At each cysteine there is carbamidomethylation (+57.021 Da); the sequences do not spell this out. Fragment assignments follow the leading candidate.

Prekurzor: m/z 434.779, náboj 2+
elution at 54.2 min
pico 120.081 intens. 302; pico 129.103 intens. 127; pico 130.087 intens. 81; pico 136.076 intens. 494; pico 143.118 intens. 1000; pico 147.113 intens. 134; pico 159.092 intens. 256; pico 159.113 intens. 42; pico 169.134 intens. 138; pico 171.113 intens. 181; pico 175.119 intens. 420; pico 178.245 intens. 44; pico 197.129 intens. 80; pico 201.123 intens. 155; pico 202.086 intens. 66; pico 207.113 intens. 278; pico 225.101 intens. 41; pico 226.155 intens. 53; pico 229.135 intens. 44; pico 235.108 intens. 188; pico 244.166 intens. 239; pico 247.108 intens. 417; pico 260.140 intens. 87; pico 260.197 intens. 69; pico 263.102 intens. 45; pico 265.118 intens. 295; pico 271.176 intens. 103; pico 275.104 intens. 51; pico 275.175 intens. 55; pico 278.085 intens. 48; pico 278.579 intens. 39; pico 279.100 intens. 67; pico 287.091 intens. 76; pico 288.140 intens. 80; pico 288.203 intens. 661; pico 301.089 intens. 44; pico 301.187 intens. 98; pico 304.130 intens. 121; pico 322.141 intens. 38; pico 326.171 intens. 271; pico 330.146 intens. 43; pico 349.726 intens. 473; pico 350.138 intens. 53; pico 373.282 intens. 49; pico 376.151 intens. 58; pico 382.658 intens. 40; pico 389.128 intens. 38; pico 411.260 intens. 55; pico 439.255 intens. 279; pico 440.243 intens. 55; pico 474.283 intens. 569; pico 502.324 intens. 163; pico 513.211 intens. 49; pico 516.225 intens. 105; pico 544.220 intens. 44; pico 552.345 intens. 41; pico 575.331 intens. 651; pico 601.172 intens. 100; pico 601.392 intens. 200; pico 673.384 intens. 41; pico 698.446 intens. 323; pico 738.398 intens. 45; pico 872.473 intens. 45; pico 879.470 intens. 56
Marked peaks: y1-H2O = 129.103, y1-NH3 = 130.087, a2 = 143.118, y1 = 147.113, b2 = 171.113, y2 = 260.197, internal-PVE = 326.171, y6++ = 349.726, y3 = 373.282, internal-LPVE = 439.255, y4 = 502.324, y5 = 601.392, y6 = 698.446
Sequences that fit:
#1 GLPVEIIK (0.99)
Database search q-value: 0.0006
Stretches of unproven order: G1-L2

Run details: Taxonomy: Moorella thermoacetica ATCC 39073. Recorded for this sample: strain: ATCC 39073. Enzymatic digestion was performed using trypsin. Instrument: Orbitrap Fusion Lumos (fragmentation by HCD).